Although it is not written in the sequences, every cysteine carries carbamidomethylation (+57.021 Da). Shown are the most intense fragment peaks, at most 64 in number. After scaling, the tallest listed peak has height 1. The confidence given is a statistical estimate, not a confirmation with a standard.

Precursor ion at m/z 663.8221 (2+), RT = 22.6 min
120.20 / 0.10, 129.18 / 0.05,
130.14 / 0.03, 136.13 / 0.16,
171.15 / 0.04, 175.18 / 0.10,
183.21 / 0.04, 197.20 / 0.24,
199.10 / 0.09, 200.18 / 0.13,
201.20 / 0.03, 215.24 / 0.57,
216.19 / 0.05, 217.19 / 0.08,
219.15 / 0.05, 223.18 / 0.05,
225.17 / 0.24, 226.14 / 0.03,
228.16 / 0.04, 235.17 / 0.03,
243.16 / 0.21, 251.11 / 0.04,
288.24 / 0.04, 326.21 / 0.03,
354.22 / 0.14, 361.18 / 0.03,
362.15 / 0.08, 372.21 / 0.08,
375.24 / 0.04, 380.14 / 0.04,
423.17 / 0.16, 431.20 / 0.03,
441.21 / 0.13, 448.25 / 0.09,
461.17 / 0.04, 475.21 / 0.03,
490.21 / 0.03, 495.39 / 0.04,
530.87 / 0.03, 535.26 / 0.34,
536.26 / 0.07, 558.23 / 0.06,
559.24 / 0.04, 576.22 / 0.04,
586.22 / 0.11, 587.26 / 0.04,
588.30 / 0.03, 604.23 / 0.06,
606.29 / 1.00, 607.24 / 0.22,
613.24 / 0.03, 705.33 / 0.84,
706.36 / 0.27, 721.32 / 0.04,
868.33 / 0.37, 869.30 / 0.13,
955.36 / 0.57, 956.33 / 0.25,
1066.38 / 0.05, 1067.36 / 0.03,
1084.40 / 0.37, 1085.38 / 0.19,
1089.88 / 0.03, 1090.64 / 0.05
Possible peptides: {"ELESYVASCLR": 0.99}
Modifications: only the fixed ones
Monoisotopic mass: 1325.6286 Da
Precursor mass error: +0.8 ppm
Explained intensity: 75%
Bond coverage: 9 of 10
Protein match: Homeotic protein female sterile (fs(1)h, P13709)
Precursor neutral mass: 1325.630 Da
Order taken from the database: E1-L2
Assignments: imm Y (136.13), y1 (175.18), a2 (215.24), b2-H2O (225.17), b2 (243.16), y2 (288.24), b3-H2O (354.22), b3 (372.21), b4-H2O (441.21), y3 (448.25), y4 (535.26), y4 iso1 (536.26), b5-H2O (604.23), y5 (606.29), y5 iso1 (607.24), y6 (705.33), y6 iso1 (706.36), b6 (721.32), y7 (868.33), y7 iso1 (869.30), y8 (955.36), y8 iso1 (956.33), y9 (1084.40), y9 iso1 (1085.38)

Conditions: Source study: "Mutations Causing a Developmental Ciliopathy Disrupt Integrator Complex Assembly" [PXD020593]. The study's record names Drosophila melanogaster and Homo sapiens. Nuclear extracts, anti-FLAG agarose immunoprecipitation, S-Trap digestion with trypsin; nanoLC-MS/MS on C18 PepMap column, Orbitrap Fusion, positive mode top-speed DDA with ion-trap CID MS/MS, label free. Enzyme used for proteolysis: trypsin. The data come from Orbitrap Fusion. Fragment m/z values are accurate only to about 0.5.